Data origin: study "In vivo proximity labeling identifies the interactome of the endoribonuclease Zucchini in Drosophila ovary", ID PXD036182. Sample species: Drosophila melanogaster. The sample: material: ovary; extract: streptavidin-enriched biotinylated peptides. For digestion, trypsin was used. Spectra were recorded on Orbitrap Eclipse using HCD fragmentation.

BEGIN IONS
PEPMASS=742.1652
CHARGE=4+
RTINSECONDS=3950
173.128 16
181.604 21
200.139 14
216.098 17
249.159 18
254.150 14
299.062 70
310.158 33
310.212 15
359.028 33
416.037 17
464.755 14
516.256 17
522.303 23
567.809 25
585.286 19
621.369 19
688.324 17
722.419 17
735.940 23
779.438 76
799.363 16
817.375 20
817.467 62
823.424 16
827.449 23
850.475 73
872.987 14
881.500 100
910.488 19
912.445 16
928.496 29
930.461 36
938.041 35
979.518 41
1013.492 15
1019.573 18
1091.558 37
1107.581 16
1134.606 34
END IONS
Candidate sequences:
* TAWRAAGITYIQYSNIAARILRESLK | probable, 90%
Precursor error: +0.7 ppm
Bond coverage: 7 of 25
Measured neutral mass: 2964.632 Da
Order not shown by the fragments: T1-I8, S14-I20, L21-K26
Ions assigned: y15++ 881.50, y14++ 817.47, b10 1091.56, y16++ 938.04, b9 928.50, y13++ 735.94, b8 827.45, b9-H2O 910.49, y17++ 1019.57, y6+++ 249.16, b9++ 464.76, y15-NH3++ 872.99